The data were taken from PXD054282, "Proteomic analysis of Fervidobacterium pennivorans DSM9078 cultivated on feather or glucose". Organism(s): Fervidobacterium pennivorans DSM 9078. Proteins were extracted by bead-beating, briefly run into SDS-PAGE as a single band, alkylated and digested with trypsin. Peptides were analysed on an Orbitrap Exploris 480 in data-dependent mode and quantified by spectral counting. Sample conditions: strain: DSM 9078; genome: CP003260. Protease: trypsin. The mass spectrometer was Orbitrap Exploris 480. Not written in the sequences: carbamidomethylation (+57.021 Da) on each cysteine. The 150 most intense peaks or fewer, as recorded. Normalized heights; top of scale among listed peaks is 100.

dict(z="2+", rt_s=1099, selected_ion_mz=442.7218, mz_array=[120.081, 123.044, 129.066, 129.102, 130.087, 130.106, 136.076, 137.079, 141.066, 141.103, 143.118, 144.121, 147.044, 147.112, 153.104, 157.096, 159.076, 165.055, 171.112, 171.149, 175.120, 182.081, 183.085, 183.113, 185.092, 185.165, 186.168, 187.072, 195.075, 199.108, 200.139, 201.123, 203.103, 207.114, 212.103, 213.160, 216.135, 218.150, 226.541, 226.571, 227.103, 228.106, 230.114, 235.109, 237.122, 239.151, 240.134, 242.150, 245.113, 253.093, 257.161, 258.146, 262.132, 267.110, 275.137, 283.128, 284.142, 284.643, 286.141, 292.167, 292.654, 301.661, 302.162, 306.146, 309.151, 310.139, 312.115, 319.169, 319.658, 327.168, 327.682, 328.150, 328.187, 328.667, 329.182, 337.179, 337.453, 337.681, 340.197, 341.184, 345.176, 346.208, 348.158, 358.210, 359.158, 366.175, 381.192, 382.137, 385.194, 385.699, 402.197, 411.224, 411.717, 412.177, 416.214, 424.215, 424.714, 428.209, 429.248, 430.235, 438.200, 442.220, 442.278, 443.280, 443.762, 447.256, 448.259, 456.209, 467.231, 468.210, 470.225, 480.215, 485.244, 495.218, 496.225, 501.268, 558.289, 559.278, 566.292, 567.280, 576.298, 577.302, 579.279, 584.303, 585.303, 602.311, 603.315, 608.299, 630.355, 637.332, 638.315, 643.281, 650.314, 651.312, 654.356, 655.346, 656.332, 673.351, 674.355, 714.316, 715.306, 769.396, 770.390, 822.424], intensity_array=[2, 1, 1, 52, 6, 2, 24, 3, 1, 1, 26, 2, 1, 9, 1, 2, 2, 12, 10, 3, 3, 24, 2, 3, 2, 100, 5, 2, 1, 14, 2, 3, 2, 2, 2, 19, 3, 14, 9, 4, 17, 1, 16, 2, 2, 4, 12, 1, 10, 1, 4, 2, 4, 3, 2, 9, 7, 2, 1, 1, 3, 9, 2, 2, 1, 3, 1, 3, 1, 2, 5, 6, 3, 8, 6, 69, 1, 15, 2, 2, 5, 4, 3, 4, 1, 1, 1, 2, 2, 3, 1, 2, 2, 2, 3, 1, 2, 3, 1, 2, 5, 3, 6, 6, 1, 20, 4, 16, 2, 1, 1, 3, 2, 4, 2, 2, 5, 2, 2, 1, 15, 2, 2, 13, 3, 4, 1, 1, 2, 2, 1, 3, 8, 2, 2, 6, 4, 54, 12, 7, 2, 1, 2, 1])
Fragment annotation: imm Y = 136.076, y1 = 182.081, b2-NH3 = 199.108, b6-H2O = 584.303, b6 2+ = 301.661, y2 = 283.128, b6 = 602.311, b2 = 216.135, b6-H2O isotope = 585.303, imm Y isotope = 137.079, b6-H2O 2+ = 292.654, y1 isotope = 183.085, b5 = 501.268, b6 2+ isotope = 302.162, b4 = 402.197, b6 isotope = 603.315
Proposed peptide: SKGEVTTY
Conf.: weak, 50%
Precursor neutral mass: 883.429 Da